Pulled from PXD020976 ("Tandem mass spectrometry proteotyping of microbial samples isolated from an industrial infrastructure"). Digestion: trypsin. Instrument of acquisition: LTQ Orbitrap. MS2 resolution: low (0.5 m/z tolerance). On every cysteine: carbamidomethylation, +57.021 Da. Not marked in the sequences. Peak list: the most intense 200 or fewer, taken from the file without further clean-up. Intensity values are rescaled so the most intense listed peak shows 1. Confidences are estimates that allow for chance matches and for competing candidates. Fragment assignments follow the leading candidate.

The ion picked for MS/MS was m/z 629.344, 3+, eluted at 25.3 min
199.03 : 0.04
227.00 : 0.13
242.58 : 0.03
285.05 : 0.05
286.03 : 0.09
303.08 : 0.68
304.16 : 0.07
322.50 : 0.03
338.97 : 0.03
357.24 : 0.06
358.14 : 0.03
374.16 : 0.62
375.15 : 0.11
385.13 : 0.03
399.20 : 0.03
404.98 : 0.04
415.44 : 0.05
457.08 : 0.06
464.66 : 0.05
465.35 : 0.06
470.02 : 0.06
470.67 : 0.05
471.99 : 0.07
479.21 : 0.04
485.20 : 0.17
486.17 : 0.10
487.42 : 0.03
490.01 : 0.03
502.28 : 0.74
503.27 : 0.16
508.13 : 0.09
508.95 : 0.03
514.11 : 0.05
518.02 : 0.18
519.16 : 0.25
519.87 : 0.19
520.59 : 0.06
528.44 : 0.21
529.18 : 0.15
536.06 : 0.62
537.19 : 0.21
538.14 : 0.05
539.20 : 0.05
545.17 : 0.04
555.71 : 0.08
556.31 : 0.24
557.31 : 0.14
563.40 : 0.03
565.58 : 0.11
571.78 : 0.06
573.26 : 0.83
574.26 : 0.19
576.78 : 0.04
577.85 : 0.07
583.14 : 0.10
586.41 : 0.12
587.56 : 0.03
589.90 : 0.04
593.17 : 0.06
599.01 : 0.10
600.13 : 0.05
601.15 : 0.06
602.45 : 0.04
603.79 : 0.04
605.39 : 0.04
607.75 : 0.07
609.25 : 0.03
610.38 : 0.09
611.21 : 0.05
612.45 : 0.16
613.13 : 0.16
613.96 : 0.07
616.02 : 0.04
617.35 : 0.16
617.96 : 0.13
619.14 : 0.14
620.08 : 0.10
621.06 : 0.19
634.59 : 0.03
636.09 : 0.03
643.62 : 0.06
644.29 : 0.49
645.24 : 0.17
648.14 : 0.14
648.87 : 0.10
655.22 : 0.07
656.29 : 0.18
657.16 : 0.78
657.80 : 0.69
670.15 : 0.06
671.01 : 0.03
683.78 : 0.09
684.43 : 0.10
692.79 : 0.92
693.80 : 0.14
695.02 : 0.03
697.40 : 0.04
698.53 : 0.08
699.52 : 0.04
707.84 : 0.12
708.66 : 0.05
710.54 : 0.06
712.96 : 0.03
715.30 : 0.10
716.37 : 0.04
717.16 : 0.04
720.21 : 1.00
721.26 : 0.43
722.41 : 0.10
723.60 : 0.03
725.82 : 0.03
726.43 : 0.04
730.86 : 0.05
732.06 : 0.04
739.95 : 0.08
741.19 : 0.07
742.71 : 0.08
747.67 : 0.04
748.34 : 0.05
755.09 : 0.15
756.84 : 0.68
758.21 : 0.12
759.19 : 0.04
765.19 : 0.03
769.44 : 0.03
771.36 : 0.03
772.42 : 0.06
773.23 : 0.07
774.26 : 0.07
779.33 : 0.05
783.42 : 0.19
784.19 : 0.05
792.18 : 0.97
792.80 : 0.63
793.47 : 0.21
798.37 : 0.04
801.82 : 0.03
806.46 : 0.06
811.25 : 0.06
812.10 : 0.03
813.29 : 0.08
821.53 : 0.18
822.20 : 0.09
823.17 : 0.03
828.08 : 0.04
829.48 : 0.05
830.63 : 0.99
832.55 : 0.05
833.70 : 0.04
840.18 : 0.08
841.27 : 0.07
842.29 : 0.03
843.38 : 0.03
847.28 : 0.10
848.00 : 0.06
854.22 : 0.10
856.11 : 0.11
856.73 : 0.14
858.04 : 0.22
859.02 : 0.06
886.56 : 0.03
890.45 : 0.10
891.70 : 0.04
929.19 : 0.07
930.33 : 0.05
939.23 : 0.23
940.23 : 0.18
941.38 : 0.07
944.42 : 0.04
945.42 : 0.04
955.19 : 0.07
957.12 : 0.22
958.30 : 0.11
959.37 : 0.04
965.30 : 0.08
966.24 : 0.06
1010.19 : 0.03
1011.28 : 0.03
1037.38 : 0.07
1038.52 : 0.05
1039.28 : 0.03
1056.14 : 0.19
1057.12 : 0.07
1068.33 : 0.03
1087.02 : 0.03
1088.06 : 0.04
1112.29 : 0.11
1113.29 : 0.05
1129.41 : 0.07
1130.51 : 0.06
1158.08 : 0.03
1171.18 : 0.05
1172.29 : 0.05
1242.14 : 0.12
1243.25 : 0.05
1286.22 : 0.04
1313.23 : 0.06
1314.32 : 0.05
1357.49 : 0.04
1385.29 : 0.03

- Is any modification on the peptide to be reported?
  No reportable modification.

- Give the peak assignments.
  227.00 b2 | 303.08 y2 | 374.16 y3 | 375.15 y3 M+1 | 485.20 y4-NH3 | 502.28 y4 | 503.27 y4 M+1 | 519.87 b10-H2O++ | 565.58 y11++ | 573.26 y5 or b5 | 586.41 b11++ | 644.29 y6 or b6 | 657.16 y13++ or b13++ | 683.78 b14-H2O++ | 692.79 b14++ | 707.84 y14++ | 715.30 y7 | 716.37 y7 M+1 | 756.84 b15++ | 783.42 b16-H2O++ | 792.18 b16++ | 821.53 y16-H2O++ | 830.63 y16++ | 856.73 b17++

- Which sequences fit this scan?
    ILNMTALTVVDAAAQAQR: 0.99

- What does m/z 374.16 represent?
  At m/z 374.16: y3, corresponding to the last 3 residues (AQR), charge 1+.